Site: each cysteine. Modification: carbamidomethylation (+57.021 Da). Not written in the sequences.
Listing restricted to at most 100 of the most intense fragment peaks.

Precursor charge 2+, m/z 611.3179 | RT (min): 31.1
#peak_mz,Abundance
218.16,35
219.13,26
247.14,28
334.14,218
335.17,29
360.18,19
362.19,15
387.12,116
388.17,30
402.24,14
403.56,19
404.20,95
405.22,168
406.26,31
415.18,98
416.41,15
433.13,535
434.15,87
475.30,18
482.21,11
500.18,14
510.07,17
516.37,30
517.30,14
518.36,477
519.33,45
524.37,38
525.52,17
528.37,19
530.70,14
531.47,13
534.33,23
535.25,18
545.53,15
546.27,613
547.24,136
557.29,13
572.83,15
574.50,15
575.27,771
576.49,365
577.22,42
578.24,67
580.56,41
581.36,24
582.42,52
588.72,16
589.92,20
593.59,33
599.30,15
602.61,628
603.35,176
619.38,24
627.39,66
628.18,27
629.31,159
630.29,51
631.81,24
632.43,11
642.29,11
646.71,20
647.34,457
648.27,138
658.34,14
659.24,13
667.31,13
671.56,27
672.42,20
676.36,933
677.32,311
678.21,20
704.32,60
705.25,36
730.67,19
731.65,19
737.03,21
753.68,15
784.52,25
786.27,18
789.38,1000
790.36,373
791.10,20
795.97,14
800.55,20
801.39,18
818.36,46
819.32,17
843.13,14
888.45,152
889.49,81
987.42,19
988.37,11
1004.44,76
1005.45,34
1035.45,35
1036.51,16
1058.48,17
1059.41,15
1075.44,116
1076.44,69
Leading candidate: ADFVITGNWAK [0.99]
Calculated mass: 1220.6190 Da
Precursor error: +1.9 ppm
Intensity explained: 81%
Source protein: Phosphoserine aminotransferase (serC, A0AAC9W1M2)
Protein positions: 94-104
Taxon: Eubacterium limosum
Precursor neutral mass: 1220.621 Da
Residues the ladder does not order: A1-D2
Peaks accounted for: 789.38: y7 | 676.36: y6 | 575.27: y5 | 602.61: prec-H2O(2+) | 546.27: b5 | 433.13: b4 | 518.36: y4 or y9(2+) | 647.34: b6 | 790.36: y7 M+1 | 677.32: y6 M+1 | 334.14: b3 | 405.22: a4 | 629.31: b6-H2O | 888.45: y8 | 648.27: b6 M+1 | 547.24: b5 M+1 | 387.12: y3-NH3 | 1075.44: b10 | 415.18: b4-H2O | 404.20: y3 | 434.15: b4 M+1 | 889.49: y8 M+1 | 1004.44: b9 | 1076.44: b10 M+1 | 704.32: b7 | 630.29: b6-H2O M+1 | 818.36: b8 | 705.25: b7 M+1 | 1035.45: y9 | 218.16: y2 | 1005.45: b9 M+1 | 388.17: y3-NH3 M+1 | 619.38: a6 | 819.32: b8 M+1 | 1036.51: y9 M+1

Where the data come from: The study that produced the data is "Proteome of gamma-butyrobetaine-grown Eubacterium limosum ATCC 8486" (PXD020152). Sampled organism(s): Eubacterium limosum. The sample: strain: ATCC 8486; genome: CP019962.1; material: cells; treatment: gamma-butyrobetaine as growth substrate; dose: 50 mM; medium: defined anaerobic low salt medium. The enzyme used for digestion was trypsin. These spectra were measured on Orbitrap Fusion. MS2 resolution: low (0.5 m/z tolerance).